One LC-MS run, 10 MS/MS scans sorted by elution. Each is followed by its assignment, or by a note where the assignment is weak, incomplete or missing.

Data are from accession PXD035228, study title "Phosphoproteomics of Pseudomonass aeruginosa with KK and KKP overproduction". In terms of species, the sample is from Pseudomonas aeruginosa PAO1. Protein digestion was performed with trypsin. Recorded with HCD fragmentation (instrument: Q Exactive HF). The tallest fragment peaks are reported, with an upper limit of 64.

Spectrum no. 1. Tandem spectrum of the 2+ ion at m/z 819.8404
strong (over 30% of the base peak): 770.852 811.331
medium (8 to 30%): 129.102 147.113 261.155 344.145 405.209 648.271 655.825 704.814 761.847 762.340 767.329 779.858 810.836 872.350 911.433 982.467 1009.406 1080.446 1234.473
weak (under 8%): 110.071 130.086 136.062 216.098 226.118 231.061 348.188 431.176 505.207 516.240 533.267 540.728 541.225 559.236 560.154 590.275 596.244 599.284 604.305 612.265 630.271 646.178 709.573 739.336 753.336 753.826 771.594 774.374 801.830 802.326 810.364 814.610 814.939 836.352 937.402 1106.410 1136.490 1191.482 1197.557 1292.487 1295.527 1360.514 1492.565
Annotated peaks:
147.113 → y1+ +K
261.155 → y2+ +N
348.188 → y3+ +S
405.209 → y4+ +G
533.267 → y5+ +Q
604.305 → y6+ +A
872.350 → y8+ +S(+79.97)T
1009.406 → y9+ +H
505.207 → y9++
1080.446 → y10+ +A
540.728 → y10++
1295.527 → y12+ +SQ
648.271 → y12++
704.814 → y13++ +I
231.061 → b2+ +DD
344.145 → b3+ +I
431.176 → b4+ +S
559.236 → b5+ +Q
630.271 → b6+ +A
767.329 → b7+ +H
1106.410 → b10+ +S(+79.97)TA
1234.473 → b11+ +Q
1492.565 → b14+ +GSN
129.102 → y1-H2O+
130.086 → y1-NH3+
516.240 → y5-NH3+
774.374 → y8-H3PO4+
911.433 → y9-H3PO4+
982.467 → y10-H3PO4+
1191.482 → y11-NH3+
596.244 → y11-NH3++
1197.557 → y12-H3PO4+
599.284 → y12-H3PO4++
655.825 → y13-H3PO4++
541.225 → b5-H2O+
612.265 → b6-H2O+
836.352 → b8-H3PO4+
937.402 → b9-H3PO4+
1136.490 → b11-H3PO4+
1360.514 → b13-H2O+
739.336 → a7+
770.852 → parent-H3PO4++
810.836 → parent-H2O++
811.331 → parent-NH3++
216.098 → internal SQ
110.071 → imm(H)
Ranked matches:
1. DDISQAHS(+79.97)TAQGSNK (75%)
2. DDISQAHST(+79.97)AQGSNK (25%)
Neutral mass: 1637.666 Da

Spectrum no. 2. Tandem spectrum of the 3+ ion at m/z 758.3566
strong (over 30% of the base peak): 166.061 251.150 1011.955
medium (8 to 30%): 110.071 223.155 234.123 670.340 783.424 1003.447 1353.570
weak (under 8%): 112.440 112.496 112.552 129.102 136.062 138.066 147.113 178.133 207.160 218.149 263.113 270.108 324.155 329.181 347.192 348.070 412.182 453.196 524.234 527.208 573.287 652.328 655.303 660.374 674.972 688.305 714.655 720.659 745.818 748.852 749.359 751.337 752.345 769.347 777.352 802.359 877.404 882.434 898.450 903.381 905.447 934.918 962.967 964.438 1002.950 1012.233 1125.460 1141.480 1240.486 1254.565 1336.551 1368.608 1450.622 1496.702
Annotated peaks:
147.113 → y1+ +K
218.149 → y2+ +A
347.192 → y3+ +E
573.287 → y5+ +PE
670.340 → y6+ +P
783.424 → y7+ +L
898.450 → y8+ +D
1141.480 → y9+ +Y(+79.97)
1254.565 → y10+ +L
1368.608 → y11+ +N
1496.702 → y12+ +K
748.852 → y12++
877.404 → y15++ +AAD
934.918 → y16++ +D
1011.955 → y18++ +PG
674.972 → y18+++
720.659 → y19+++ +H
251.150 → b2+ +IH
777.352 → b8+
905.447 → b9+ +K
688.305 → b12++ +NLY(+79.97)
745.818 → b13++ +D
802.359 → b14++ +L
129.102 → y1-H2O+
329.181 → y3-H2O+
652.328 → y6-H2O+
1002.950 → y18-H2O++
1003.447 → y18-NH3++
223.155 → a2+
749.359 → a8+
752.345 → parent-H2O+++
270.108 → internal PGD
324.155 → internal PPE
412.182 → internal PGDAA
453.196 → internal PPEE
524.234 → internal PPEEA
527.208 → internal PGDAAD
110.071 → imm(H)
Ranked matches:
1. IHPGDAADKNLY(+79.97)DLPPEEAK (99%)
Bonds covered: 15 of 19
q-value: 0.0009
Neutral mass: 2272.048 Da
Stretches of unproven order: P3-G4, A6-D8, P16-E17

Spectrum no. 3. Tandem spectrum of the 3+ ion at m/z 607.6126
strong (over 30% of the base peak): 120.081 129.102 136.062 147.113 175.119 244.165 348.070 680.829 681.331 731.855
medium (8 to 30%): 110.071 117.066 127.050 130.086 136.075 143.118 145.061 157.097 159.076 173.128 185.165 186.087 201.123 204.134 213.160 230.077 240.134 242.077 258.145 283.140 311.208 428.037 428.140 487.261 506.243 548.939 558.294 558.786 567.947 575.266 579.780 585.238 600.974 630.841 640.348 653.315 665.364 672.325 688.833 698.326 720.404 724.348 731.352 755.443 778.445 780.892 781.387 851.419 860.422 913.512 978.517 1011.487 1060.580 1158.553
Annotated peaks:
147.113 → y1+ +K
244.165 → y2+ +P
1011.487 → y9+
506.243 → y9++
1158.553 → y10+ +F
579.780 → y10++
653.315 → y11++ +F
688.833 → y12++ +A
724.348 → y13++ +A
145.061 → b2+ +GS
129.102 → y1-H2O+
130.086 → y1-NH3+
755.443 → y7-H3PO4+
913.512 → y9-H3PO4+
1060.580 → y10-H3PO4+
127.050 → b2-H2O+
242.077 → b3-H2O+
428.140 → b5-NH3+
117.066 → a2+
120.081 → imm(F)
Ranked matches:
1. GSDNAAFFSASS(+79.97)VQKPK (55%)
2. GSDNAAFFSAS(+79.97)SVQKPK (40%)
Neutral mass: 1819.816 Da

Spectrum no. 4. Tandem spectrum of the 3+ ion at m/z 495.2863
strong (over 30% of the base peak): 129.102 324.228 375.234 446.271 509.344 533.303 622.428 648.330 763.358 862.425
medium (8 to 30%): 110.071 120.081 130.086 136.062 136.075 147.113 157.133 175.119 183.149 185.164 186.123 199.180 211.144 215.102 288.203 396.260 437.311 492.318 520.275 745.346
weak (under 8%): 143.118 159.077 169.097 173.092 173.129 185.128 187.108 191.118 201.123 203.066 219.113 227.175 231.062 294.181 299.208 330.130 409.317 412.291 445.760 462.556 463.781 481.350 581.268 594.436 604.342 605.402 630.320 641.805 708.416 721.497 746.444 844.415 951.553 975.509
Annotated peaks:
175.119 → y1+ +R
288.203 → y2+ +I
375.234 → y3+ +S
446.271 → y4+ +A
533.303 → y5+ +S
648.330 → y6+ +D
763.358 → y7+ +D
862.425 → y8+ +V
975.509 → y9+ +I
186.123 → b2+ +GK
396.260 → b4+ +PI
509.344 → b5+ +L
622.428 → b6+ +I
721.497 → b7+ +V
951.553 → b9+ +DD
630.320 → y6-H2O+
745.346 → y7-H2O+
844.415 → y8-H2O+
169.097 → b2-NH3+
492.318 → b5-NH3+
605.402 → b6-NH3+
481.350 → a5+
594.436 → a6+
159.077 → internal SA
173.129 → internal SI-CO
183.149 → internal PI-CO
187.108 → internal VD-CO
199.180 → internal IL-CO
201.123 → internal SI
203.066 → internal DS
211.144 → internal PI
215.102 → internal VD
227.175 → internal IL
231.062 → internal DD
324.228 → internal PIL
330.130 → internal VDD
437.311 → internal PILI
Ranked matches:
1. GKPILIVDDSASIR (98%)
Bonds covered: 11 of 13
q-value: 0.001
Neutral mass: 1482.837 Da
Stretches of unproven order: G1-K2, P3-I4

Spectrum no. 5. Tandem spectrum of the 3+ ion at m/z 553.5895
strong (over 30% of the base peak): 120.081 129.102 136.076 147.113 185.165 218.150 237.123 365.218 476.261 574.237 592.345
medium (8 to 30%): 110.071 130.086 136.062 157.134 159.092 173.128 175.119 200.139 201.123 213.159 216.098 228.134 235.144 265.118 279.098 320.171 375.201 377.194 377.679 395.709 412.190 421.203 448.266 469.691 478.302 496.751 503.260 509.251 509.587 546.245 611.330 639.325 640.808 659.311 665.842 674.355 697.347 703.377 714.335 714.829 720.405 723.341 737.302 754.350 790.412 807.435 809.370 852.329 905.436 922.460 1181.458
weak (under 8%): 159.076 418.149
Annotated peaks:
147.113 → y1+ +K
218.150 → y2+ +A
365.218 → y3+ +F
478.302 → y4+ +I
592.345 → y5+ +N
720.405 → y6+ +Q
807.435 → y7+ +S
922.460 → y8+ +D
418.149 → b3+ +S(+79.97)LH
574.237 → b5+ +GV
737.302 → b6+ +Y
852.329 → b7+ +D
1181.458 → b10+ +SQN
129.102 → y1-H2O+
130.086 → y1-NH3+
200.139 → y2-H2O+
201.123 → y2-NH3+
703.377 → y6-NH3+
790.412 → y7-NH3+
395.709 → y7-NH3++
905.436 → y8-NH3+
320.171 → b3-H3PO4+
377.194 → b4-H3PO4+
476.261 → b5-H3PO4+
639.325 → b6-H3PO4+
754.350 → b7-H3PO4+
377.679 → b7-H3PO4++
546.245 → a5+
216.098 → internal SQ
228.134 → internal NI
279.098 → internal YD
375.201 → internal NIF
503.260 → internal QNIF
110.071 → imm(H)
120.081 → imm(F)
136.076 → imm(Y)
Ranked matches:
1. S(+79.97)LHGVYDSQNIFAK (99%)
Bonds covered: 10 of 13
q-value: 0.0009
Neutral mass: 1657.747 Da
Stretches of unproven order: S1-H3, G4-V5

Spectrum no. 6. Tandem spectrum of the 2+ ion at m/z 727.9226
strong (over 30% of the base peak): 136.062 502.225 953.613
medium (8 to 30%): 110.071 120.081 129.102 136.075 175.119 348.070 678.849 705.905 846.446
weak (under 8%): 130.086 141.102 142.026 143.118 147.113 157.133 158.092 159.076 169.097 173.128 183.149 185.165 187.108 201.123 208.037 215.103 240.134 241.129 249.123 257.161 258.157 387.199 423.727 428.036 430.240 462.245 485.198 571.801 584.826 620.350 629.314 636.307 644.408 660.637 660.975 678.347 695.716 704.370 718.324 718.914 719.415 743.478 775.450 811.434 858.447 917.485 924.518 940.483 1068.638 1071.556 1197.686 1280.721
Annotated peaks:
175.119 → y1+ +R
644.408 → y6+
743.478 → y7+ +V
953.613 → y9+ +PI
1068.638 → y10+ +D
1197.686 → y11+ +E
258.157 → b2+ +TR
387.199 → b3+ +E
502.225 → b4+ +D
811.434 → b7+ +PIV
924.518 → b8+ +I
1280.721 → b12+
158.092 → y1-NH3+
257.161 → y2-NH3+
241.129 → b2-NH3+
485.198 → b4-NH3+
718.914 → parent-H2O++
159.076 → internal SA
169.097 → internal VS-H2O
187.108 → internal VS
719.415 → parent-H2O++ M+1
Ranked matches:
1. TREDPIVIVSAVR (99%)
Bonds covered: 7 of 12
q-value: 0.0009
Neutral mass: 1453.831 Da
Stretches of unproven order: T1-R2, P5-I6, V9-V12

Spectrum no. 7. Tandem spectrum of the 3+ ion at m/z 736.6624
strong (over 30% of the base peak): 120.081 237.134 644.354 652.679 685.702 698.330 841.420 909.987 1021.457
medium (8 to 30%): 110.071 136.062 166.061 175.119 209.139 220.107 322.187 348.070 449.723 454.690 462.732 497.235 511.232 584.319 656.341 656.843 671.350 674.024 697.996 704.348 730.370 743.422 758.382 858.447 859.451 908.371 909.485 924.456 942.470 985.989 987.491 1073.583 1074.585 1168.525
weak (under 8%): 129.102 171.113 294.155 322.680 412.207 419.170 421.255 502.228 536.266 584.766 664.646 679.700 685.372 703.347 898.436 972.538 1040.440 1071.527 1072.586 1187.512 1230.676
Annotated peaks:
175.119 → y1+ +R
322.187 → y2+ +F
421.255 → y3+ +V
584.319 → y4+ +Y
671.350 → y5+ +S
758.382 → y6+ +S
1040.440 → y8+ +TT(+79.97)
1187.512 → y9+ +F
419.170 → b8++
908.371 → b9+ +A
454.690 → b9++
1021.457 → b10+ +L
511.232 → b10++
1168.525 → b11+ +F
584.766 → b11++
841.420 → y7-H3PO4+
942.470 → y8-H3PO4+
730.370 → y13-H3PO4++
502.228 → b10-H2O++
171.113 → a2+
497.235 → internal SYVF
110.071 → imm(H)
120.081 → imm(F)
Ranked matches:
1. TPEGEHGEALFTT(+79.97)SSYVFR (90%)
Bonds covered: 10 of 18
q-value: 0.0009
Neutral mass: 2206.965 Da
Stretches of unproven order: T1-E8, T12-T13

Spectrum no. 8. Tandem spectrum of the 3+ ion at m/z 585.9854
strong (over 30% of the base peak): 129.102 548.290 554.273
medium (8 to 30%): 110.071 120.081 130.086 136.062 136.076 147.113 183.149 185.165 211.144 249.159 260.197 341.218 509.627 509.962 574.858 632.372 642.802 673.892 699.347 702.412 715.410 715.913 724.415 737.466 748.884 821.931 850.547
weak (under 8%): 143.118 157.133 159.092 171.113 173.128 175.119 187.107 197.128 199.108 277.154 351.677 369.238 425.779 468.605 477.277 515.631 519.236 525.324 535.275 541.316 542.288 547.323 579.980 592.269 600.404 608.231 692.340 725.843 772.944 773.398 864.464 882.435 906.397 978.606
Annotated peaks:
147.113 → y1+ +K
260.197 → y2+ +I
600.404 → y5+ +QLV
737.466 → y6+ +H
369.238 → y6++
850.547 → y7+ +I
425.779 → y7++
978.606 → y8+ +Q
525.324 → y9++ +A
574.858 → y10++ +V
632.372 → y11++ +D
773.398 → y13++ +TT(+79.97)
821.931 → y14++ +P
548.290 → y14+++
211.144 → b2+ +LP
608.231 → b5+ +TT(+79.97)D
906.397 → b8+ +VAQ
642.802 → b11++ +IHQ
699.347 → b12++ +L
748.884 → b13++ +V
129.102 → y1-H2O+
130.086 → y1-NH3+
673.892 → y12-H3PO4++
724.415 → y13-H3PO4++
772.944 → y14-H3PO4++
183.149 → a2+
579.980 → parent-H2O+++
143.118 → internal VA-CO
171.113 → internal VA
199.108 → internal PT
341.218 → internal QLV
110.071 → imm(H)
Ranked matches:
1. LPTT(+79.97)DVAQIHQLVIK (90%)
2. LPT(+79.97)TDVAQIHQLVIK (5%)
Bonds covered: 13 of 14
Neutral mass: 1754.934 Da
Stretches of unproven order: T3-T4

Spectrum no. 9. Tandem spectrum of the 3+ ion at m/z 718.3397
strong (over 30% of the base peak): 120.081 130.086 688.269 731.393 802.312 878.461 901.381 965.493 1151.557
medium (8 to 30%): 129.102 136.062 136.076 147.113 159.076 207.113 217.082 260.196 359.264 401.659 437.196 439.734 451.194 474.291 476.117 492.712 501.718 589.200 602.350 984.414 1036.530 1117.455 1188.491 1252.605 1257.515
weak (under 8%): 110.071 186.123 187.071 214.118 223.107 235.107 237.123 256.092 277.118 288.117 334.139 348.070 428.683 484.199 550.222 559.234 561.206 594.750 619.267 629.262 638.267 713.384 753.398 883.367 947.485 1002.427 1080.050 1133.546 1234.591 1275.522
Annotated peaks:
147.113 → y1+ +K
260.196 → y2+ +L
359.264 → y3+ +V
474.291 → y4+ +D
602.350 → y5+ +Q
731.393 → y6+ +E
878.461 → y7+ +F
439.734 → y7++
965.493 → y8+ +S
1036.530 → y9+ +A
1151.557 → y10+ +D
1252.605 → y11+ +T
476.117 → b3+ +(+42.01)-S(+79.97)EH
589.200 → b4+ +I
688.269 → b5+ +V
802.312 → b6+ +N
401.659 → b6++
901.381 → b7+ +V
451.194 → b7++
1002.427 → b8+ +T
501.718 → b8++
1117.455 → b9+ +D
559.234 → b9++
1188.491 → b10+ +A
594.750 → b10++
1275.522 → b11+ +S
638.267 → b11++
129.102 → y1-H2O+
130.086 → y1-NH3+
713.384 → y6-H2O+
947.485 → y8-H2O+
1133.546 → y10-H2O+
1234.591 → y11-H2O+
883.367 → b7-H2O+
984.414 → b8-H2O+
492.712 → b8-H2O++
550.222 → b9-H2O++
1257.515 → b11-H2O+
629.262 → b11-H2O++
561.206 → a4+
159.076 → internal AS
186.123 → internal VN-CO
187.071 → internal DA
207.113 → internal SF-CO
214.118 → internal VN
217.082 → internal TD
235.107 → internal SF
277.118 → internal FE
288.117 → internal TDA
110.071 → imm(H)
120.081 → imm(F)
Ranked matches:
1. (+42.01)-S(+79.97)EHIVNVTDASFEQDVLK (90%)
Bonds covered: 15 of 17
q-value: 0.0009
Neutral mass: 2151.997 Da
Stretches of unproven order: S1-H3

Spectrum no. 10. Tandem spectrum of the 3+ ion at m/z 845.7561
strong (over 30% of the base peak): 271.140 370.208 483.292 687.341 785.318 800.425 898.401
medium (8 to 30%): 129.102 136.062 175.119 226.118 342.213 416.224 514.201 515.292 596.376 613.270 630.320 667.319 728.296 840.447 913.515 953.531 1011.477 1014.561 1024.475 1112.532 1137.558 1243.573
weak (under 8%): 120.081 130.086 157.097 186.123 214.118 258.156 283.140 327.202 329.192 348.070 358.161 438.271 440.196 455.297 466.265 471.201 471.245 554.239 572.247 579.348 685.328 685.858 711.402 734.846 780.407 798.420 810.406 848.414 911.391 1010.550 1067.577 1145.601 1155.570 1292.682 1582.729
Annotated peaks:
175.119 → y1+ +R
514.201 → y4+ +SAT(+79.97)
613.270 → y5+ +V
728.296 → y6+ +D
785.318 → y7+ +G
898.401 → y8+ +L
1011.477 → y9+ +L
1112.532 → y10+ +T
1243.573 → y11+ +M
734.846 → y13++ +PQ
1582.729 → y15+ +GG
848.414 → y16++ +L
157.097 → b2+ +GV
271.140 → b3+ +N
370.208 → b4+ +V
483.292 → b5+ +I
596.376 → b6+ +L
711.402 → b7+ +D
840.447 → b8+ +E
953.531 → b9+ +L
1010.550 → b10+ +G
1067.577 → b11+ +G
1292.682 → b13+ +PQ
258.156 → y2-H3PO4+
329.192 → y3-H3PO4+
416.224 → y4-H3PO4+
515.292 → y5-H3PO4+
630.320 → y6-H3PO4+
687.341 → y7-H3PO4+
800.425 → y8-H3PO4+
913.515 → y9-H3PO4+
1014.561 → y10-H3PO4+
1145.601 → y11-H3PO4+
685.858 → y13-H3PO4++
466.265 → b5-NH3+
579.348 → b6-NH3+
129.102 → a2+
342.213 → a4+
455.297 → a5+
186.123 → internal VN-CO
214.118 → internal VN
226.118 → internal PQ
283.140 → internal GPQ
327.202 → internal NVI
358.161 → internal LDE
471.245 → internal ILDE
Ranked matches:
1. GVNVILDELGGPQMTLLGDVSAT(+79.97)R (95%)
Bonds covered: 19 of 23
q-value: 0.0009
Neutral mass: 2534.246 Da
Stretches of unproven order: G1-V2, P12-Q13, S21-T23